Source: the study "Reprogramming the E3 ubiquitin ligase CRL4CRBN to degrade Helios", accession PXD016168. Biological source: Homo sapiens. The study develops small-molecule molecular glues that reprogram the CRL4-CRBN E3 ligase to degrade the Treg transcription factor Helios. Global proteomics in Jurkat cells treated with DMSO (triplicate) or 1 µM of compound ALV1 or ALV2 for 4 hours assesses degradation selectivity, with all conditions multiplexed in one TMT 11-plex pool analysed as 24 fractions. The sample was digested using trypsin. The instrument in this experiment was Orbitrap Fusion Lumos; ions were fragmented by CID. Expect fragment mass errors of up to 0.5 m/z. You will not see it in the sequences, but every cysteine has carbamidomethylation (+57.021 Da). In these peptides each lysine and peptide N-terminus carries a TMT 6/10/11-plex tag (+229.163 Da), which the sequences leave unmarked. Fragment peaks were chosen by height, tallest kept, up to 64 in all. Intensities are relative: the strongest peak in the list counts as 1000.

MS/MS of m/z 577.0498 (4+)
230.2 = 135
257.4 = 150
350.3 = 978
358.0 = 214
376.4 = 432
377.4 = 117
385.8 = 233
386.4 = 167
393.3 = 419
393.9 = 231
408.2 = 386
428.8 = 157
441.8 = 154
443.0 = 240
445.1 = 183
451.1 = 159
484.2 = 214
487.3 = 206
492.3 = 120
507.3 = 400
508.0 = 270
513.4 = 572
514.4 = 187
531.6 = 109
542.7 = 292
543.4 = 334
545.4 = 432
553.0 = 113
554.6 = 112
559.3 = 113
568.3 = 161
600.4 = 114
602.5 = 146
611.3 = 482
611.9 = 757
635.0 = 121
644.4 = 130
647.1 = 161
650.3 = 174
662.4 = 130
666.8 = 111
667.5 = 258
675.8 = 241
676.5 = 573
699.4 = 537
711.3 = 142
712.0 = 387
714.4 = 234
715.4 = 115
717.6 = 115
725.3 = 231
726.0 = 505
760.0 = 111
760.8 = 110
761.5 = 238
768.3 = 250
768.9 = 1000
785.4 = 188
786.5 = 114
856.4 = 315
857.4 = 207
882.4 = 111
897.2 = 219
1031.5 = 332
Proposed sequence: QEINAAVEHAENPCHK
Conf.: very strong
Mods: only the fixed ones
Molecular formula: C92[13C]8H159N27[15N]2O31S
Error: +0.6 ppm
Intensity explained: 38%
Backbone bonds with an ion: 12 of 15
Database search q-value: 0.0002
Source protein: TBC1 domain family member 31 (TBC1D31, Q96DN5)
Residues: 976-991
Residues the ladder does not order: Q1-E2, H9-A10, P13-C14
Fragment matches:
257.4: y2^2+
376.4: y1
377.4: y1 13C
385.8: y4^2+
408.2: y8^3+
451.1: y9^3+
484.2: y10^3+
487.3: b2
507.3: y6^2+
513.4: y2
514.4: y2 13C
531.6: y12^3+
542.7: b8^2+ or y7^2+
600.4: b3
602.5: b9-18^2+ or y8-18^2+
611.3: y8^2+ or b9^2+
647.1: b10^2+
675.8: y9^2+
711.3: b11^2+
714.4: b4
715.4: b4 13C
725.3: y10^2+
785.4: b5
786.5: b5 13C
856.4: b6
857.4: b6 13C
897.2: b14^2+